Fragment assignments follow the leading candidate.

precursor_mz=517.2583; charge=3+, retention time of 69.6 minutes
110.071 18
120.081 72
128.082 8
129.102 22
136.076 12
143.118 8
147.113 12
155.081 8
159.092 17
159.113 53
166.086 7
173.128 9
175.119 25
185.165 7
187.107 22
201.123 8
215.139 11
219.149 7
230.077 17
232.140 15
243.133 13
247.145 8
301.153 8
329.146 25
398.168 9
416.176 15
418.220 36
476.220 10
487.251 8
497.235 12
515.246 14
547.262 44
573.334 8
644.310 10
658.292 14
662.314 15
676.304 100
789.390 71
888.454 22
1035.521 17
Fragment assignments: {"120.08": "Imm-F", "159.09": "Imm-W", "159.11": "a(2)", "175.12": "y(1)", "187.11": "b(2)", "215.14": "int(IE-CO)", "219.15": "int(VF-CO)", "230.08": "int(ND)", "232.14": "y(2)", "243.13": "int(IE)", "247.15": "int(VF)", "301.15": "b(3)", "329.15": "int(VND)", "398.17": "b(4)-H2O", "416.18": "b(4)", "418.22": "y(3)", "487.25": "a(5)", "497.24": "b(5)-H2O", "515.25": "b(5)", "547.26": "y(4)", "644.31": "b(6)-H2O", "658.29": "y(5)-H2O", "662.31": "b(6)", "676.30": "y(5)", "789.39": "y(6)", "888.45": "y(7)", "1035.52": "y(8)"}
Assignment: SVNDVFVIEEWGR
ID confidence: 99%
Could also be: n/a
Theoretical neutral mass: 1548.7573 Da | Mass error: -2.7 ppm | Share of listed intensity explained: 83% | Backbone bonds with an ion: 11 of 12 | Order taken from the database: S1-V2

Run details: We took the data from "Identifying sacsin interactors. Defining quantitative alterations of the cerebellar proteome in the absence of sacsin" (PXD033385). Species in the dataset: Homo sapiens and Mus musculus. Sample conditions: strain: C57BL/6; material: cerebellum; genotype: Sacs knockout; extract: whole tissue lysate (8 M urea); method: Orbitrap Exploris 480. The protein sample was treated with trypsin for digestion. The peptide ions were fragmented by HCD.